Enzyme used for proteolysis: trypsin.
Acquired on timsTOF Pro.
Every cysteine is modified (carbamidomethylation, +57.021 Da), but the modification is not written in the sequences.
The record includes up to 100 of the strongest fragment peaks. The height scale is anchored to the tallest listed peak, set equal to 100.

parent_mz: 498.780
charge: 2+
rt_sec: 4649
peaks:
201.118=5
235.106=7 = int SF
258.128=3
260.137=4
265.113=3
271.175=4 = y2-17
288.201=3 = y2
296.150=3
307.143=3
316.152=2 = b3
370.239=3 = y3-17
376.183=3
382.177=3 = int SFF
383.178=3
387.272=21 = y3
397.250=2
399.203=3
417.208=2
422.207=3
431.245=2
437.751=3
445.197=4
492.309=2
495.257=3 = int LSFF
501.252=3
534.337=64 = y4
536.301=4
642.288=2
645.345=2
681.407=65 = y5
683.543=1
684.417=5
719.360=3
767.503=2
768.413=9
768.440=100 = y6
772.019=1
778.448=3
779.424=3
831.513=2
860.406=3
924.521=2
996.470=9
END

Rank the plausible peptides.
DLSFFVIR (firm, 99%)

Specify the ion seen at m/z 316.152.
mz=316.152; ion=b3; description=the first 3 residues (DLS), charge 1+

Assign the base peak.
m/z: 768.440 | Ion: y6 | Description: the last 6 residues (SFFVIR), charge 1+

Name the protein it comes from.
Surface antigen (SAMN05444388_101477, A0A1M5GMC7), residues 807 to 814; number of other genes with the same peptide: 1.

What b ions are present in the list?
b3.